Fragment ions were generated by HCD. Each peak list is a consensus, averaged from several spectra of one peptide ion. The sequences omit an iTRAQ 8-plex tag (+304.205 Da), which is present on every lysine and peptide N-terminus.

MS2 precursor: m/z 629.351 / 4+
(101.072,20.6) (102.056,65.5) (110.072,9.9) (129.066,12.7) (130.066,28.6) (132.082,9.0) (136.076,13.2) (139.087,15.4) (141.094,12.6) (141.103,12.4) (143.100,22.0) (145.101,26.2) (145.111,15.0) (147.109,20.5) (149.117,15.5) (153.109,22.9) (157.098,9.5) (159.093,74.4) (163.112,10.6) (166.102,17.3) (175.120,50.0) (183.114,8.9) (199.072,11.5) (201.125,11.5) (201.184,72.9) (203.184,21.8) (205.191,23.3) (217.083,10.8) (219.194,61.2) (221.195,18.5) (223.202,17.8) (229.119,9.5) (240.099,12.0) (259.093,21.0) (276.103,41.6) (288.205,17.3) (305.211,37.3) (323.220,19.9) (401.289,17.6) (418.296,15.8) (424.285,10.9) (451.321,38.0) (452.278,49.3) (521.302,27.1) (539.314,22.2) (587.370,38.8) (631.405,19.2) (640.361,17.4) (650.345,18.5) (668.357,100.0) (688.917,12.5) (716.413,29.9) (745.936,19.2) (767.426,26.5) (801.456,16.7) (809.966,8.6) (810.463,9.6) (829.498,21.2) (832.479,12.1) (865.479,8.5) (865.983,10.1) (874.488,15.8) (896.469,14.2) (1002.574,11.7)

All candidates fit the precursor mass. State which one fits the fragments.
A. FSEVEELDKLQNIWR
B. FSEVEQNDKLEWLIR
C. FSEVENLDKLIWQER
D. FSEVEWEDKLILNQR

Answer: B
Matched b and y fragment ions: 11 for A, 16 for B, 8 for C and 8 for D.

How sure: very high, 99%
Peak identities: 175.12 = y1 | 288.21 = y2 | 401.29 = y3 | 587.37 = y4 | 716.41 = y5 | 829.50 = y6 | 631.41 = y7++ | 688.92 = y8++ | 745.94 = y9++ | 809.97 = y10++ | 874.49 = y11++ | 452.28 = b1 | 539.31 = b2 | 668.36 = b3 | 767.43 = b4 | 896.47 = b5 | 801.46 = y10-NH3++ | 865.48 = y11-H2O++ | 865.98 = y11-NH3++ | 521.30 = b2-H2O | 650.35 = b3-H2O | 424.29 = a1 | 640.36 = a3 | 199.07 = internal-SE-H2O | 201.13 = internal-EV-CO | 217.08 = internal-SE | 229.12 = internal-EV | 101.07 = Q immonium | 102.06 = E immonium | 159.09 = W immonium | 305.21 = cleaved tag | 810.46 = y10++ isotope